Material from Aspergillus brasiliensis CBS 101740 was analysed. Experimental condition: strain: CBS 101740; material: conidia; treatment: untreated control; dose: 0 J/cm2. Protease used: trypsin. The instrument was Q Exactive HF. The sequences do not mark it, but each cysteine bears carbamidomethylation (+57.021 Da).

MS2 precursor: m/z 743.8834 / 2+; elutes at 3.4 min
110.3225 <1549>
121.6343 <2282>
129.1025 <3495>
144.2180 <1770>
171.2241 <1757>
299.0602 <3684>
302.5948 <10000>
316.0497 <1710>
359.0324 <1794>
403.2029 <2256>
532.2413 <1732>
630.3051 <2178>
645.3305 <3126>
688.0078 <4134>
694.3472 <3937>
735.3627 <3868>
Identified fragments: 403.2029: y3, 532.2413: y4, 630.3051: y10 2+, 645.3305: y5, 694.3472: y11 2+, 735.3627: precursor-NH3 2+
ID: VKDNQEKIENNR (very likely)
Chemical formula: C60H103N21O23; Precursor error: -0.9 ppm; Explained intensity: 35%; Backbone bonds with an ion: 5 of 11; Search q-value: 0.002; Protein match: 26S proteasome regulatory subunit 6A (ASPBRDRAFT_44893, A0A1L9UG72); Organism: Aspergillus brasiliensis; Neutral mass: 1485.752 Da; Order not fixed by the main ion series: D3-K7, N10-R12